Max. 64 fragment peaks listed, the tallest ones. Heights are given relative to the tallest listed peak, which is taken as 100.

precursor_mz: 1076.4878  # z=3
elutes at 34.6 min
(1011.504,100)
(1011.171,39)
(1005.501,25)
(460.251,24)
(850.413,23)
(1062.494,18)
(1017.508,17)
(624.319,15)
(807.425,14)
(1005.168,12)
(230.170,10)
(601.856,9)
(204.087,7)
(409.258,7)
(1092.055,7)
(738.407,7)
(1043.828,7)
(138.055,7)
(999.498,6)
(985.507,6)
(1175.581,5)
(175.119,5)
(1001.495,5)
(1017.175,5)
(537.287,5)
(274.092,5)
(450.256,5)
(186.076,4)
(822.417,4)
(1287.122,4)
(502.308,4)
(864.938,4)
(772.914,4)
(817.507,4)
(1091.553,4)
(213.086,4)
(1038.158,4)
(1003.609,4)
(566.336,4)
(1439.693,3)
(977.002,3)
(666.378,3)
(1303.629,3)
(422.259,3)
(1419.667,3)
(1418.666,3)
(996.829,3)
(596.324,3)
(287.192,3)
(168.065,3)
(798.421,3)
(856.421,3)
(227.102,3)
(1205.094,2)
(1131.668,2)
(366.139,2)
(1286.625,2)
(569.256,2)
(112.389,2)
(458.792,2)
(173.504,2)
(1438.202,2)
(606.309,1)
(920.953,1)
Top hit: [+229.1629]-GYSSPEPDIQDS[+79.9663]S[+79.9663]GSEAQSVK[+229.1629]PSTR 0.80; or [+229.1629]-GYSSPEPDIQDS[+79.9663]SGS[+79.9663]EAQSVK[+229.1629]PSTR 0.20
Protein: Oxysterol-binding protein-related protein 8 (OSBPL8, Q9BZF1); Taxon: Homo sapiens; Observed mass: 3226.442 Da
Fragment assignments (top candidate):
- y1, 175.119
- cleaved tag, 230.170
- b1, 287.192
- y5++, 409.258
- a2, 422.259
- b2, 450.256
- y6++, 458.792
- y4, 460.251
- y7++, 502.308
- b3, 537.287
- y8++, 566.336
- internal PDIQD, 569.256
- a4, 596.324
- y9++, 601.856
- b4-H2O, 606.309
- b4, 624.319
- y10++, 666.378
- y12++, 738.407
- y13-H3PO4++, 772.914
- y5, 817.507
- a6, 822.417
- b6, 850.413
- y14-H3PO4++, 856.421
- y7, 1003.609
- precursor-H3PO4+++, 1043.828
- b8, 1062.494
- y8, 1131.668
- b9, 1175.581
- b10, 1303.629
- b11, 1418.666
- b11 isotope, 1419.667

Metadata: Sample species: Homo sapiens. Sample details: material: pituitary tumour tissue; clinical group: non-functioning pituitary tumour; extract: TiO2 phosphopeptide enrichment; tmt channels: non-invasive/non-recurrent (126), invasive (127, 129), recurrent (130); fraction: bRPLC fraction 8. The proteins had been digested by trypsin. MS instrument: LTQ Orbitrap | fragmentation: HCD.